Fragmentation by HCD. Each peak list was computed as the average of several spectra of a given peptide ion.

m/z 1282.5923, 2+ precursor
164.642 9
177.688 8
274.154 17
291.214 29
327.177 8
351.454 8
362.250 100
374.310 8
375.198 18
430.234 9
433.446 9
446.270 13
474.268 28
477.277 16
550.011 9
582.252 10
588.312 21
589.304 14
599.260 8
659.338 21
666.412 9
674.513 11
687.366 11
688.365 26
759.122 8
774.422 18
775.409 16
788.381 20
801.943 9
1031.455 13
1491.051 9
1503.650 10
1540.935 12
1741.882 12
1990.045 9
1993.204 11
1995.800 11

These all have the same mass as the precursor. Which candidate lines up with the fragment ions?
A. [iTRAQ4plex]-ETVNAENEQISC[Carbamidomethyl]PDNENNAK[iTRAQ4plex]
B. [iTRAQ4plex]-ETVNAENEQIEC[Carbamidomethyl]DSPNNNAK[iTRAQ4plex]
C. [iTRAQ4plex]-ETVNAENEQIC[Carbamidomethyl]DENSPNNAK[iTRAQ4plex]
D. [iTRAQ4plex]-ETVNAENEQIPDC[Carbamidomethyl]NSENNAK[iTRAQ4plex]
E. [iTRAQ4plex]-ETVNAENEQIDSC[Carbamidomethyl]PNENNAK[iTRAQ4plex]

C - [iTRAQ4plex]-ETVNAENEQIC[Carbamidomethyl]DENSPNNAK[iTRAQ4plex].

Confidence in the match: 0.99
Assigned peaks: y2 = 362.250; y1 = 291.214; b3 = 474.268; b4 = 588.312; b5 = 659.338; b6 = 788.381; b2 = 375.198; y6 = 774.422; b1 = 274.154; b8 = 1031.455; a3 = 446.270; y5 = 687.366